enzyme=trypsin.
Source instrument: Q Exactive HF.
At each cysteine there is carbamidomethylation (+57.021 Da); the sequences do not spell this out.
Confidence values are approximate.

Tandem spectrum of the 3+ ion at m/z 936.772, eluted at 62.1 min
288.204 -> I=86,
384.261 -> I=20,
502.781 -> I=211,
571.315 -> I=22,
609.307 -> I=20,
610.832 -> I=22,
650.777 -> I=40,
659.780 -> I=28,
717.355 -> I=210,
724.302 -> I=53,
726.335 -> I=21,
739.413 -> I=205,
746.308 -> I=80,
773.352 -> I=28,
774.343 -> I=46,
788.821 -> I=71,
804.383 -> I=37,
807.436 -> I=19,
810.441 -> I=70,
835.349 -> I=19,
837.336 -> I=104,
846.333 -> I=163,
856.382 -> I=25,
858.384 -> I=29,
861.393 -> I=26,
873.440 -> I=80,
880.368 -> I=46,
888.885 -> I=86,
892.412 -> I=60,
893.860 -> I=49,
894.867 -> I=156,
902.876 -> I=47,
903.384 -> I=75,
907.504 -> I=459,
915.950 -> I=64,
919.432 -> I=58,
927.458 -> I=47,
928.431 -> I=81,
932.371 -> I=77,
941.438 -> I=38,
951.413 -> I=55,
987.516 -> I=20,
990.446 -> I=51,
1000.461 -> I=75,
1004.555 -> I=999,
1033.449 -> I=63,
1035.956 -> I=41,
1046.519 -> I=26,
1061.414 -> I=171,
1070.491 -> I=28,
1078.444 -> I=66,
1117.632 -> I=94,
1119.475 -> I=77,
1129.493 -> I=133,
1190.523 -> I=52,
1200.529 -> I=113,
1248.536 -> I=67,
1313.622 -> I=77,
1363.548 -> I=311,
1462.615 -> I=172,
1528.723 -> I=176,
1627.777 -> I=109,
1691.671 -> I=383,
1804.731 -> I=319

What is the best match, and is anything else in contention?
SQSGDRDGEEKEEEDLPPAPAPADIR (high, 99%)

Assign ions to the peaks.
288.204 = y2, 502.781 = y10^2, 571.315 = y5, 650.777 = b12-H2O^2, 659.780 = b12^2, 724.302 = b13^2, 739.413 = y7, 746.308 = b7, 788.821 = b14^2, 810.441 = y8, 837.336 = b15-H2O^2, 846.333 = b15^2, 893.860 = b16-H2O^2, 902.876 = b16^2, 903.384 = b16^2 13C, 907.504 = y9, 932.371 = b9, 951.413 = b17^2, 987.516 = y10-NH3, 1004.555 = y10, 1061.414 = b10, 1117.632 = y11, 1691.671 = b15, 1804.731 = b16

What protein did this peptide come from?
RNA recognition motif-containing protein (BN1205_046590, B9PUI6, Toxoplasma gondii), residues 416 to 441.

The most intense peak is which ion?
You are looking at y10 at m/z 1004.555, which corresponds to the last 10 residues (PPAPAPADIR), charge 1+.

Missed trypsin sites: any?
Yes, 2: after R6 and K11.

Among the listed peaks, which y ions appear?
y2, y5, y7, y8, y9, y10 and y11.